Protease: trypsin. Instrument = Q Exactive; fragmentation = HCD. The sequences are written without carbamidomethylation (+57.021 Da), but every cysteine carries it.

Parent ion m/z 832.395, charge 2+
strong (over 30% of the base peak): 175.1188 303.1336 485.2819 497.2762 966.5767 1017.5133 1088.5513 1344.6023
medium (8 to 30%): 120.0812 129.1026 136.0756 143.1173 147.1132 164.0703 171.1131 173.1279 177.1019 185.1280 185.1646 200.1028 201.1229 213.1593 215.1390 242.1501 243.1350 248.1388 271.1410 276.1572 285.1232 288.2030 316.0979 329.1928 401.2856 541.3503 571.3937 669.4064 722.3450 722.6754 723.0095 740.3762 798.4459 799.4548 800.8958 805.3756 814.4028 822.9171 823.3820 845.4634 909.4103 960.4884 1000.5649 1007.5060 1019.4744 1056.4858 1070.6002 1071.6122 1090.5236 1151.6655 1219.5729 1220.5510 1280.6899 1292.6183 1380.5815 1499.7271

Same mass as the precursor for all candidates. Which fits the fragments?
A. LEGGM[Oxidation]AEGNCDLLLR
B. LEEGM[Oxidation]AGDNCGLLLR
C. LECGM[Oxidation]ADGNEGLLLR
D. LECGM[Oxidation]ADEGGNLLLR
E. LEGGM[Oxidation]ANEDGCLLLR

The answer is B.

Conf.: 99%
What each peak is: y1 (175.1188) | y9 (1017.5133) | y10 (1088.5513) | b2 (243.1350) | a2 (215.1390) | y7 (845.4634) | y2 (288.2030) | y3 (401.2856) | precursor-H2O²⁺ (823.3820) | y12 (1292.6183) | y8 (960.4884) | y5 (571.3937)